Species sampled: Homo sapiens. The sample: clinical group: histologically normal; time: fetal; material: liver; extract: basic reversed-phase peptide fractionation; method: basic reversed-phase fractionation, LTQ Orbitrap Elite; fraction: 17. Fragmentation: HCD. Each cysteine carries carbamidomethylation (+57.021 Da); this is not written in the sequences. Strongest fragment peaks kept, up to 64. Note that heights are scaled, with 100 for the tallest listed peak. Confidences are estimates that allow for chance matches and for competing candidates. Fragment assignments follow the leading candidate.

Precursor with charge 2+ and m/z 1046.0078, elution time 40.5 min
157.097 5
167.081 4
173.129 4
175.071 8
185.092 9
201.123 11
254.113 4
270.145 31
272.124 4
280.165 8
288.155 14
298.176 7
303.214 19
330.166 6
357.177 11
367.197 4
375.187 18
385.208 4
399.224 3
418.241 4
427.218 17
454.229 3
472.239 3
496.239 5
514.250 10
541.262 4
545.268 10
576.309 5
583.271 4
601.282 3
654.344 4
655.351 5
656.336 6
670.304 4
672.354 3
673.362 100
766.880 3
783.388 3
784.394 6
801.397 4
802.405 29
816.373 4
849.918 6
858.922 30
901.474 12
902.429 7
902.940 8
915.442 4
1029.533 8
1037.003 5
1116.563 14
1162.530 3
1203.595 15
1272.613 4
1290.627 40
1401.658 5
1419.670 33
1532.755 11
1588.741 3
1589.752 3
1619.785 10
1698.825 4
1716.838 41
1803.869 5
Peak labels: 303.214: y2 +RK, 418.241: y3 +D, 576.309: y5 +GT, 673.362: y6 +P, 802.405: y7 +E, 901.474: y8 +V, 1029.533: y9 +Q, 1116.563: y10 +S, 1203.595: y11 +S, 1290.627: y12 +S, 1419.670: y13 +E, 1532.755: y14 +L, 766.880: y14++, 1619.785: y15 +S, 1716.838: y16 +P, 858.922: y16++, 1803.869: y17 +S, 175.071: b2 +SS, 288.155: b3 +L, 375.187: b4 +S, 472.239: b5 +P, 672.354: b7 +SL, 801.397: b8 +E, 655.351: y6-H2O, 656.336: y6-NH3, 784.394: y7-H2O, 1698.825: y16-H2O, 849.918: y16-H2O++, 270.145: b3-H2O, 357.177: b4-H2O, 454.229: b5-H2O, 541.262: b6-H2O, 654.344: b7-H2O, 783.388: b8-H2O, 1037.003: precursor-H2O++, 157.097: internal SP-CO, 167.081: internal SP-H2O, 173.129: internal SL-CO, 185.092: internal SP, 201.123: internal SL, 254.113: internal SPS-H2O, 272.124: internal SPS, 280.165: internal LSP-H2O, 298.176: internal LSP, 330.166: internal SLE, 385.208: internal SLSP, 427.218: internal PSLE, 514.250: internal PSLES, 601.282: internal PSLESS
Assignment: SSLSPSLESSSQVEPGTDRK [0.99]
Modifications: none
Molecular formula: C85H143N25O36
Order not fixed by the main ion series: G16-T17, R19-K20